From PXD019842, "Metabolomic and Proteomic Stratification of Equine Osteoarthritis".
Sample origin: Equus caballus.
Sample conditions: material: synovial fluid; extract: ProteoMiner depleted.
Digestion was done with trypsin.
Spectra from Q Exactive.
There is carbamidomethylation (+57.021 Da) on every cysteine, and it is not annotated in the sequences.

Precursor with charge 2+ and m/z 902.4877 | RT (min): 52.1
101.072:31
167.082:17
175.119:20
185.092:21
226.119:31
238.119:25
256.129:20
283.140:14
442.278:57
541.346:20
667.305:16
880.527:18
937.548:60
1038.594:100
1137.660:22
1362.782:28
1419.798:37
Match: PSAEGPQVTGPIEVPVAR - 0.99
Modifications: none
Chemical formula: C79H130N22O26
Precursor error: +4.5 ppm
Matched intensity: 100%
Bond coverage: 11 of 17
Protein: Cysteine-rich protein 2 (CRIP2, A0A9L0SV04)
Protein's organism: Equus caballus
Measured neutral mass: 1802.961 Da
Residues whose order the peaks leave open: P1-S2, P6-Q7, P11-E13, P15-A17
Assignments: y_1 at 175.119; y_4 at 442.278; y_5 at 541.346; y_8 at 880.527; y_9 at 937.548; y_10 at 1038.594; y_11 at 1137.660; y_13 at 1362.782; y_14 at 1419.798; b_2 at 185.092; b_3 at 256.129; b_7 at 667.305; b_2-H2O at 167.082; b_3-H2O at 238.119; int. PQ at 226.119; int. GPQ at 283.140; imm(Q) at 101.072